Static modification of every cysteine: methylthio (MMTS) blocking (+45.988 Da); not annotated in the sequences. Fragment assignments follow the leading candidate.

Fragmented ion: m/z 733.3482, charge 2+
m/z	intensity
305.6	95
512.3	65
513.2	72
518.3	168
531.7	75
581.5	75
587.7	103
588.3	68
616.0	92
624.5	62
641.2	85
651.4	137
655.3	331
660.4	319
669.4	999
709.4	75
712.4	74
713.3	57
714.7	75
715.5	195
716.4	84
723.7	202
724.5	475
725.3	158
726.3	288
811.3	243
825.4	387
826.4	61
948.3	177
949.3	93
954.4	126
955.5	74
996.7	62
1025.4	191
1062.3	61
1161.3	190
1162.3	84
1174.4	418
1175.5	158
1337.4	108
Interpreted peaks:
* 518.3 = y5
* 655.3 = y6
* 726.3 = y7
* 825.4 = y8
* 954.4 = y9
* 1025.4 = y10
* 513.2 = y10++
* 1174.4 = y11
* 587.7 = y11++
* 1337.4 = y12
* 669.4 = y12++
* 512.3 = b4
* 641.2 = b5
* 811.3 = b7
* 948.3 = b8
* 1062.3 = b9
* 531.7 = b9++
* 1161.3 = b10
* 709.4 = y7-NH3
* 660.4 = b12++ or y12-H2O++
* 724.5 = precursor-H2O++
* 826.4 = y8 isotope
* 949.3 = b8 isotope
* 955.5 = y9 isotope
* 1162.3 = b10 isotope
* 1175.5 = y11 isotope
Peptide call: KYCAEVAHNVSAK
Estimated confidence: near certain
Mods: only the fixed ones | Molecular formula: C62H100N18O19S2 | Calculated monoisotopic mass: 1464.6854 Da | Bond coverage: 10 of 12 | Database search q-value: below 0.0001 | Order not fixed by the main ion series: S11-K13

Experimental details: Species: Bemisia tabaci. Experimental condition: material: whole adult insects; medium: cotton seedlings. Digestion enzyme: trypsin. Instrument for these spectra: LTQ Orbitrap Velos. Fragment m/z values are accurate only to about 0.5.